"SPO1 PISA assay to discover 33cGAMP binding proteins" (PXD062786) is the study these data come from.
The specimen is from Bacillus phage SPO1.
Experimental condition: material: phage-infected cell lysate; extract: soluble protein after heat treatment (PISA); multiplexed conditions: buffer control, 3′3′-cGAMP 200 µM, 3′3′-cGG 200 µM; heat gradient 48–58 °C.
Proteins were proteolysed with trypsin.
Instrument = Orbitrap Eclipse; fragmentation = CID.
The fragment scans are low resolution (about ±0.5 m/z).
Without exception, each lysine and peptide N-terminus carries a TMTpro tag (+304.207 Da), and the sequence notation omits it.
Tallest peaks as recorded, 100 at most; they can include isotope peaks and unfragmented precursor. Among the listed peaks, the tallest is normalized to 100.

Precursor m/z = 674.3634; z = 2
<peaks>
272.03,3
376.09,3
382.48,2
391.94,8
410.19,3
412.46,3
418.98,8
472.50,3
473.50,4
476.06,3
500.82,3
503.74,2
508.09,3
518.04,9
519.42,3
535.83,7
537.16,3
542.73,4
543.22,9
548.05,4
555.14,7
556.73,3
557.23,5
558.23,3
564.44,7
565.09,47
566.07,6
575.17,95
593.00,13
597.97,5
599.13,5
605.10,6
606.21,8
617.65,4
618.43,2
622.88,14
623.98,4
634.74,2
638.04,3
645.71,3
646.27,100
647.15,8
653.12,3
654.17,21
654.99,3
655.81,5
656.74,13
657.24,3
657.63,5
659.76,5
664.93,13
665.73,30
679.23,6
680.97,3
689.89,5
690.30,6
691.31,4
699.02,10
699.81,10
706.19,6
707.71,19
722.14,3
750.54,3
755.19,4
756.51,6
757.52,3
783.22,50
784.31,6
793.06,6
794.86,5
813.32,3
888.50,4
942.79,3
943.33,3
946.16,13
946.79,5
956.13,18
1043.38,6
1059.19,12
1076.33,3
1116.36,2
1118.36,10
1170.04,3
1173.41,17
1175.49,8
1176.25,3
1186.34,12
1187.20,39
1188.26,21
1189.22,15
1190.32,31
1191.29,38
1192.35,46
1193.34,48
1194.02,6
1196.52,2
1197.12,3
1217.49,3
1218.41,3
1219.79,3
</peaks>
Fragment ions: 565.09 [y(4)] | 391.94 [b(1) +S] | 555.14 [b(2) +Y] | 654.17 [b(3) +V] | 783.22 [b(4) +E] | 946.16 [b(5) +Y] | 1173.41 [b(7) +LN] | 548.05 [y(4)-NH3] | 537.16 [b(2)-H2O] | 755.19 [a(4)] | 664.93 [precursor-H2O^2+] | 566.07 [y(4) M+1] | 654.99 [b(3) M+1] | 784.31 [b(4) M+1]
Leading candidate: SYVEYLNR
Estimated confidence: 98%
Chemical formula: C55[13C]7H95N13[15N]2O18
Monoisotopic mass: 1346.7155 Da
Mass error: -2.4 ppm
Share of listed intensity explained: 19%
Bond coverage: 6 of 7
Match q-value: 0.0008